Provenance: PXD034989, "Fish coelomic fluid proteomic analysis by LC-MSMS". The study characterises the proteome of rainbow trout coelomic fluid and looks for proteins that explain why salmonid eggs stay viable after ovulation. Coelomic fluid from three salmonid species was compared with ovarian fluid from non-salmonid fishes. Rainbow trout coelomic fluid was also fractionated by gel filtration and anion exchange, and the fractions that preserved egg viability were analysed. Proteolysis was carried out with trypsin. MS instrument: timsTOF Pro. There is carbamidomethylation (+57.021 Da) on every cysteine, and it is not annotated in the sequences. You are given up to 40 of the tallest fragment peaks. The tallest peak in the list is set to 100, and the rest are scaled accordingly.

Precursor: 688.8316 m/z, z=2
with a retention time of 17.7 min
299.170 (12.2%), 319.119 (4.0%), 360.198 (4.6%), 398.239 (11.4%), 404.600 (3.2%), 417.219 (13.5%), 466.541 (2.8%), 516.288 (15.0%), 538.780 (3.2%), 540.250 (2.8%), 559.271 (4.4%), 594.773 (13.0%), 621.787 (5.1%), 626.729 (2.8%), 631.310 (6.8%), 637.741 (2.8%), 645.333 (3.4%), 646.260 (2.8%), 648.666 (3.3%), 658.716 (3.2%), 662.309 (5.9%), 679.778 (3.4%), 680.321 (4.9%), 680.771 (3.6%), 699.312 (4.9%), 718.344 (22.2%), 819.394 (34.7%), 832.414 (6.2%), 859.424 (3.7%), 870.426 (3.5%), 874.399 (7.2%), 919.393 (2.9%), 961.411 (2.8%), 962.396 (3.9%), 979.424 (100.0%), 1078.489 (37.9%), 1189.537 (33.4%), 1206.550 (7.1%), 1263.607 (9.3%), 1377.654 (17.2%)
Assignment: VAQVCTSDVGGQR
Certainty: 0.99
Formula: C54H93N19O21S; Monoisotopic mass: 1375.6514 Da; Precursor error: -2.0 ppm; Order not fixed by the main ion series: V1-A2, G11-R13
What each peak is: {"y3": 360.198, "y4": 417.219, "y5": 516.288, "y6": 631.310, "y7": 718.344, "y8": 819.394, "y9": 979.424, "y10": 1078.489, "y11": 1206.550, "b3": 299.170, "b4": 398.239, "y9-H2O": 961.411, "y9-NH3": 962.396, "y11-H2O++": 594.773, "p-NH3++": 680.321}